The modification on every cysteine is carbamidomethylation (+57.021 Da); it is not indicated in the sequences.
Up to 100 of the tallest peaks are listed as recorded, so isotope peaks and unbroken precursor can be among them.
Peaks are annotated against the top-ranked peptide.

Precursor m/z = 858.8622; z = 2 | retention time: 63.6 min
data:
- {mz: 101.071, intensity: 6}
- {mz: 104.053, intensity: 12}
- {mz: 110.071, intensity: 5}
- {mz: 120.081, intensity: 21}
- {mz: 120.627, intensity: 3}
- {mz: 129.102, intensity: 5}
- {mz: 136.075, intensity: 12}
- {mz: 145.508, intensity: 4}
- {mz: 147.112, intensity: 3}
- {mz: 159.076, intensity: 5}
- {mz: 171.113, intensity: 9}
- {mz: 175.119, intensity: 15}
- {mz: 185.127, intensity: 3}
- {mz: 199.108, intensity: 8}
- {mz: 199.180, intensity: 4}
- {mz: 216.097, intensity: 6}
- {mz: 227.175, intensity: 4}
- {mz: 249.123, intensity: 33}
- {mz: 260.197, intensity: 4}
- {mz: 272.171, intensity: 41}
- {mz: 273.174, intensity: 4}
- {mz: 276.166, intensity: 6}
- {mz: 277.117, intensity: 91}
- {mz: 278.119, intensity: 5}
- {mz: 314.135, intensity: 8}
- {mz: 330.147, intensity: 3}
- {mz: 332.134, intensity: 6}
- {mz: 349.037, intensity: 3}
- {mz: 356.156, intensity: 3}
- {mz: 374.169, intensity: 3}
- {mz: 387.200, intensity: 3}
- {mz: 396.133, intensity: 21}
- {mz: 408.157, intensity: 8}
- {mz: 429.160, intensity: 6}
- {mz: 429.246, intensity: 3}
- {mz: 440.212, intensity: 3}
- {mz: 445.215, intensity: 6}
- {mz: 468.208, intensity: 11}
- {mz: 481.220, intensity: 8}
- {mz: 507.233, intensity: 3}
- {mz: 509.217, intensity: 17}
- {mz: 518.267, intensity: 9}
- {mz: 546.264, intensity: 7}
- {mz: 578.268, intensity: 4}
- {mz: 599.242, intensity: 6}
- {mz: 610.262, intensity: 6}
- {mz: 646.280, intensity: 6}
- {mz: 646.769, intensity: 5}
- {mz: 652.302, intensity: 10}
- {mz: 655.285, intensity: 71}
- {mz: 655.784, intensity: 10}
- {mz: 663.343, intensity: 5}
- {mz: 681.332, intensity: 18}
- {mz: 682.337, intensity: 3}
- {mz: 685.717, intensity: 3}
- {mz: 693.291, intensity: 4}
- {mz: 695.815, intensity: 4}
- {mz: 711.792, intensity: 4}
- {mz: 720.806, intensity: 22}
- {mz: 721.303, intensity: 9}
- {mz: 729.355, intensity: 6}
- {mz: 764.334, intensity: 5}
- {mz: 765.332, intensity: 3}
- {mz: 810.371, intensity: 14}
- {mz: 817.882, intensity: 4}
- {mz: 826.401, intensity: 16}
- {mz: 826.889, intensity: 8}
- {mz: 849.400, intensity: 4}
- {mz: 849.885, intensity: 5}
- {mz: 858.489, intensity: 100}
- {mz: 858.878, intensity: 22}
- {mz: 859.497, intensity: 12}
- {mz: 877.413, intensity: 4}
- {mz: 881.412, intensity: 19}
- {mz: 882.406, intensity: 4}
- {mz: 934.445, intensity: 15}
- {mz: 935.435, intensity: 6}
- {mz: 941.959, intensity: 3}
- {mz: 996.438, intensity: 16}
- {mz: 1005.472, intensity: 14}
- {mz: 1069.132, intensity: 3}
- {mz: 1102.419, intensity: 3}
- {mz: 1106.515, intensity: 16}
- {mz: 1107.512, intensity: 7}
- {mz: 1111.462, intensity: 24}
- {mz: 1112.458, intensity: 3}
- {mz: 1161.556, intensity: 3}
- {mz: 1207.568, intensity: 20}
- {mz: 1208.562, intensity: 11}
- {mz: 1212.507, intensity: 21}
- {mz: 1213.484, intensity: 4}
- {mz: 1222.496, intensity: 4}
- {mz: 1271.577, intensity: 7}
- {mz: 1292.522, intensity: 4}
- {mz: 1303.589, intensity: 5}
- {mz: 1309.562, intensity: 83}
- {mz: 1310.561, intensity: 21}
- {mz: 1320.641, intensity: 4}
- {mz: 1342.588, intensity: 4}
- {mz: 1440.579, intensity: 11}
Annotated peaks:
101.07  Imm-Q
104.05  Imm-M
120.08  Imm-F
136.08  Imm-Y
171.11  int. PT-CO
175.12  y1
199.11  int. PT
249.12  a2
276.17  y2
277.12  b2
278.12  b2 13C
314.14  int. PTD
330.15  int. MPT
387.20  y3-NH3
408.16  b3
429.16  int. PTDD
518.27  y4
646.28  y11-H2O++
646.77  y11-NH3++
655.29  y11++
655.78  y11++ 13C
681.33  y5
682.34  y5 13C
711.79  y12-H2O++
720.81  y12++
721.30  y12++ 13C
810.37  y6
881.41  y7
996.44  y8
1111.46  y9
1112.46  y9 13C
1212.51  y10
1309.56  y11
1310.56  y11 13C
Rank 1: FEMPTDDAEYNQTR
Conf.: confident, 99%
Molecular formula: C72H105N19O28S; Monoisotopic mass: 1715.7097 Da; Precursor mass error: +0.1 ppm; Intensity explained: 52%; Bond coverage: 11 of 13; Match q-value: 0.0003; Order taken from the database: F1-E2, N11-Q12

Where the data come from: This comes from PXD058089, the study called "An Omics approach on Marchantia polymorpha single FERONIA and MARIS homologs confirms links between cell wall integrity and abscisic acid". Taxon: Marchantia polymorpha. Sample conditions: run type: fraction series; material: thallus with rhizoids; pooled conditions: Tak-1, Tak-2, Mpfer-1, Mpmri-1; extract: strong cation exchange fractionation; fraction: SCX fraction 5. Protein cleavage by trypsin. The measurements used Q Exactive Plus as the mass spectrometer and HCD for fragmentation.